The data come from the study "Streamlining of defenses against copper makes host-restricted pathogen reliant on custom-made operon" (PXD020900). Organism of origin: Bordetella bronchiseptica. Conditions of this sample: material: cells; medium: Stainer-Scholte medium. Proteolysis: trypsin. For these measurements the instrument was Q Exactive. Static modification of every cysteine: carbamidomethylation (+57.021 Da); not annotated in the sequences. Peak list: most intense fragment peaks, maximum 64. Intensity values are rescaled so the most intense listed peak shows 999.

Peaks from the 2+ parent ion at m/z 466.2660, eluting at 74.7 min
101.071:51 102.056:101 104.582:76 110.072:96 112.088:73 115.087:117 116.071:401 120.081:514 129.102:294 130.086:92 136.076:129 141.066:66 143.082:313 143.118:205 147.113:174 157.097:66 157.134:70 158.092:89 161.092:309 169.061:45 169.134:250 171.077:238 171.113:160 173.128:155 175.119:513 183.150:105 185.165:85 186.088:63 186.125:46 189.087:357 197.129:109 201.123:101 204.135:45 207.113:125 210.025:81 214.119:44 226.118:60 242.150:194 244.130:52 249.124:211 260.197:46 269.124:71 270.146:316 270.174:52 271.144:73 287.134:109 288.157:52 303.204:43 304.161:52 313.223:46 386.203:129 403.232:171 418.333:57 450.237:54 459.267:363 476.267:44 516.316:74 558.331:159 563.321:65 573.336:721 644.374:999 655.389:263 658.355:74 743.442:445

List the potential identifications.
STVAGIVER
Posterior probability: 0.99

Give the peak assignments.
175.119: y_1 +R, 304.161: y_2 +E, 403.232: y_3 +V, 516.316: y_4 +I, 573.336: y_5 +G, 644.374: y_6 +A, 743.442: y_7 +V, 189.087: b_2 +ST, 288.157: b_3 +V, 158.092: y_1-17, 287.134: y_2-17, 386.203: y_3-17, 171.077: b_2-18, 270.146: b_3-18, 161.092: a_2, 143.118: int(VA-28), 171.113: int(VA), 173.128: int(TV-28), 201.123: int(TV), 242.150: int(AGI), 102.056: immonium E, 112.088: immonium R-17

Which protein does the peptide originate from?
Beta sliding clamp (dnaN, A0ABR4RHB0), residues 18 to 26.

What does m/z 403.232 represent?
What appears at m/z 403.232 is y_3, namely the last 3 residues (VER), charge 1+.

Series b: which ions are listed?
b2 and b3.